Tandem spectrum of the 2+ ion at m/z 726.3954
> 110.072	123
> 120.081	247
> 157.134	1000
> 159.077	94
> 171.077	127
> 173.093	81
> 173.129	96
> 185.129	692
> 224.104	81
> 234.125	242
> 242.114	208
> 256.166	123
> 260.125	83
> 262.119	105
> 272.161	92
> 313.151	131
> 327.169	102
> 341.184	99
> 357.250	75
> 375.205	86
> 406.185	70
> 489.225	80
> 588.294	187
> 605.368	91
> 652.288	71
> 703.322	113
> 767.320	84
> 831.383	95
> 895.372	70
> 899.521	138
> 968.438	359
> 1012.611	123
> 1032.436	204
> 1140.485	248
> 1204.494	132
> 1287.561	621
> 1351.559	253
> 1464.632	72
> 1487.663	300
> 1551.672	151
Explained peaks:
y_5	605.368
b_2	262.119
b_3	375.205
a_2	234.125
F immonium	120.081
Rank 1: NFLEIETPTFIK (confidence 90%)
Calculated monoisotopic mass: 1450.7708 Da | Precursor error: +3.8 ppm | Bonds covered: 3 of 11 | Measured neutral mass: 1450.776 Da | Order taken from the database: N1-F2, E4-T7, P8-K12

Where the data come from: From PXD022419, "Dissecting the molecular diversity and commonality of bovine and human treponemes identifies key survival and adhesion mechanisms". The digest was prepared with trypsin. The instrument used was Q Exactive.